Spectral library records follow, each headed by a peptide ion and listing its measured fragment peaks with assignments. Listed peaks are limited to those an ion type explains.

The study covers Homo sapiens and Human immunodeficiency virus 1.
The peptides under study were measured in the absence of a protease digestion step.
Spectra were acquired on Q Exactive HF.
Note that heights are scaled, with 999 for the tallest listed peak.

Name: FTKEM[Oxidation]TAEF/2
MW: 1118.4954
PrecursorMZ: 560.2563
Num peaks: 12
84.044 193 E-H2O immonium
84.081 428 K-NH3 immonium
102.055 178 E immonium
120.081 999 F immonium
166.086 691 y1
221.128 134 a2
231.112 104 b2-H2O
249.123 76 b2
277.118 408 y2-H2O
295.128 33 y2
736.332 133 b6-H2O
754.343 88 b6
Estimated confidence: 99%

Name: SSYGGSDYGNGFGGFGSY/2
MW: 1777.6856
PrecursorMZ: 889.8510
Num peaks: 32
136.076 999 Y immonium
145.061 97 internal GS
175.071 48 b2
177.102 64 internal GF-CO
182.081 853 y1
205.097 122 internal GF
251.103 147 y2-H2O
262.119 62 internal GFG
269.113 390 y2
292.129 86 internal FGS
308.124 179 y3-H2O
317.109 45 internal GGSD
319.140 74 internal NGF
320.124 185 b3-H2O
326.135 171 y3
349.151 65 internal GFGS
434.167 57 b5-H2O
455.192 47 y4-H2O
473.202 72 y4
512.214 85 y5-H2O
569.236 99 y6-H2O
587.246 107 y6
654.236 78 b7
734.314 42 y7
791.334 62 y8
799.289 50 b8-H2O
944.389 53 y10-H2O
962.398 60 y10
1045.384 56 b11
1289.466 61 b14-NH3
1306.497 43 b14
1423.550 47 y15-H2O
Estimated confidence: 99%

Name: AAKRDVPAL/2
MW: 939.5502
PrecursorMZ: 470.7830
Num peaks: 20
70.065 930 P immonium
72.081 540 V immonium
84.081 952 K-NH3 immonium
86.097 704 L/I immonium
101.107 34 K immonium
115.087 163 a2
132.102 250 y1
143.082 101 b2
203.139 50 y2
300.192 446 y3
542.305 159 b5
613.377 196 a6
641.373 495 b6
710.429 95 a7
738.424 330 b7
781.465 520 a8
798.480 89 y7
809.462 702 b8
869.519 54 y8
940.558 999 p
Estimated confidence: 99%

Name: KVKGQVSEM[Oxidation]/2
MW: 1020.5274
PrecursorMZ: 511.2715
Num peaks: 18
72.080 118 V immonium
84.081 508 K-NH3 immonium
166.053 999 y1
228.170 91 b2
277.085 215 y2-H2O
295.095 75 y2
382.127 117 y3
413.249 50 internal VKGQ
428.746 76 b8^2
502.265 113 p-H2O^2
502.757 64 p-NH3^2
623.385 75 b6-NH3
640.413 252 b6
727.443 108 b7
794.367 66 y7
839.464 45 b8-NH3
856.485 181 b8
1021.533 743 p
Estimated confidence: 99%